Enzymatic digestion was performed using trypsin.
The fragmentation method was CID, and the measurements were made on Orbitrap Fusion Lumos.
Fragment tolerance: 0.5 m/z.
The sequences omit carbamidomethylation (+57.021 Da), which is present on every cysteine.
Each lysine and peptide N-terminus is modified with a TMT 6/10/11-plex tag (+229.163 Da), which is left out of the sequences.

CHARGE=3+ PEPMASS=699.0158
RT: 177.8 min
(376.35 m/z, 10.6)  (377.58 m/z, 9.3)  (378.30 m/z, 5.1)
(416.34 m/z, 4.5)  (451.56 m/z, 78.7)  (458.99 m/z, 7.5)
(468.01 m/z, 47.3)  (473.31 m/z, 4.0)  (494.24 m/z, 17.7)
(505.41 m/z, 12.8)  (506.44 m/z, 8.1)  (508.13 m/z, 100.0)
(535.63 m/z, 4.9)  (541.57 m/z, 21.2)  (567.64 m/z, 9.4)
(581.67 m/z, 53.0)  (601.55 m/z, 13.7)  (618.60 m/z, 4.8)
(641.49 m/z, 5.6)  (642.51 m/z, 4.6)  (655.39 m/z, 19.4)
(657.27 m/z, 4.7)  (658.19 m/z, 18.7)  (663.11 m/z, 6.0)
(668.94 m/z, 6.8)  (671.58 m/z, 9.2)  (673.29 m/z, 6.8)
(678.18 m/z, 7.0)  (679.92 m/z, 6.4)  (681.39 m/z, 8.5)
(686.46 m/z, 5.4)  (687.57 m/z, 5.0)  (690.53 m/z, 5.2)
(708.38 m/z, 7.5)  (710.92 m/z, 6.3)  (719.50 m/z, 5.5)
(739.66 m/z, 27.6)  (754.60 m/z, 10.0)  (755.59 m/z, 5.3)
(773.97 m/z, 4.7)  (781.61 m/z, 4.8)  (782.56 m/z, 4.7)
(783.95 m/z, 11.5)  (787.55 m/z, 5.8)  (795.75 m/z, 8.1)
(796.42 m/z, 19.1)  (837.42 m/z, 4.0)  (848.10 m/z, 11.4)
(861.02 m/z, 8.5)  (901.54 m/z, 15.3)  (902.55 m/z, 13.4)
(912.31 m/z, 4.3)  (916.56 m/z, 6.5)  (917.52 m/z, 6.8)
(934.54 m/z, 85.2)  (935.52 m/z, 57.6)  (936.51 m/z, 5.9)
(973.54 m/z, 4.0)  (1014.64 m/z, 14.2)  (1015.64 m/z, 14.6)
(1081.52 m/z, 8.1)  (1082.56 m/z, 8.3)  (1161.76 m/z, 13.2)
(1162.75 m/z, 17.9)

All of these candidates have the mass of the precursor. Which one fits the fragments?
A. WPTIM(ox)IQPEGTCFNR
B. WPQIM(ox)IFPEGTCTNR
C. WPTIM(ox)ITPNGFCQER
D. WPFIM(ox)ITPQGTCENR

WPQIM(ox)IFPEGTCTNR, option B. Ion matches (b and y): 3 for A, 13 for B, 3 for C and 1 for D.

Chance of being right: 99%
Ions assigned:
416.34: b1
451.56: b5^2
468.01: y8^2
508.13: b6^2
541.57: y9^2
581.67: b7^2
641.49: b3
671.58: y11^2
708.38: y6
754.60: b4
755.59: b4+i
837.42: y7
901.54: b5
917.52: y8-NH3
934.54: y8
935.52: y8+i
1014.64: b6
1081.52: y9
1161.76: b7